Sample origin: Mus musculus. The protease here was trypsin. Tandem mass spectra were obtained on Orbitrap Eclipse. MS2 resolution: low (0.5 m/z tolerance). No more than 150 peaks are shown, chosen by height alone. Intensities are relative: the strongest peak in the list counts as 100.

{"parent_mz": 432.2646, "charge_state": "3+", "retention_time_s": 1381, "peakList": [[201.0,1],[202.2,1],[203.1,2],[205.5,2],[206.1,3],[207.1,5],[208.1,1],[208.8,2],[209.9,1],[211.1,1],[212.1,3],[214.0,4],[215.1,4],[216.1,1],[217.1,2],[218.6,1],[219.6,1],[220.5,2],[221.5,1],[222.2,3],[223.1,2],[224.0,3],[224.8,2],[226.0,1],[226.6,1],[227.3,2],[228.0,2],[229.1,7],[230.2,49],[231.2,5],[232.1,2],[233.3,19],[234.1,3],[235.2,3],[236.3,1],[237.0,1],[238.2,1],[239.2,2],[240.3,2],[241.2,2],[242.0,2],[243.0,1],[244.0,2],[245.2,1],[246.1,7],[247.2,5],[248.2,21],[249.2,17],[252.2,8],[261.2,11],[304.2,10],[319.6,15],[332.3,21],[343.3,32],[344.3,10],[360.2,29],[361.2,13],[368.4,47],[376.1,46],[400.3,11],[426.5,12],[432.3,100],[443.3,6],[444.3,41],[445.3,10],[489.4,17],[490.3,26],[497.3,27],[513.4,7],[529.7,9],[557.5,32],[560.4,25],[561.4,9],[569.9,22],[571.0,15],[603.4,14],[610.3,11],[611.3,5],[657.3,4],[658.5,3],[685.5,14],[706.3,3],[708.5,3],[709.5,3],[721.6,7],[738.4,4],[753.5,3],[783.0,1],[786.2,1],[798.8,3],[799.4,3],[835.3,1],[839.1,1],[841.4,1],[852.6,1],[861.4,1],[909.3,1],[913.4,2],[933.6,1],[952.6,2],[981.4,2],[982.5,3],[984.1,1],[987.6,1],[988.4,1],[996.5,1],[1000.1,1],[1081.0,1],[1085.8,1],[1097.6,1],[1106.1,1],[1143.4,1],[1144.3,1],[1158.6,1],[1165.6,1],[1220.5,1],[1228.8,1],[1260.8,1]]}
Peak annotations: 246.1 y2 +AR, 360.2 y3 +N, 497.3 y4 +H, 610.3 y5 +I, 738.4 y6 +Q, 952.6 y8 +TL, 444.3 b2 +[TMT6plex]-LT, 557.5 b3 +L, 685.5 b4 +Q, 229.1 y2-NH3, 343.3 b1 or b4++, 445.3 b2 M+1, 611.3 y5 M+1
Possible sequences:
- [TMT6plex]-LTLQIHNAR, 0.99
Modified residues: a TMT 6/10/11-plex tag on the N-terminus
Formula: C54[13C]4H100N17[15N]O15
Theoretical neutral mass: 1293.7720 Da
Error: -0.0 ppm
Bonds covered: 7 of 8
Protein's organism: Mus musculus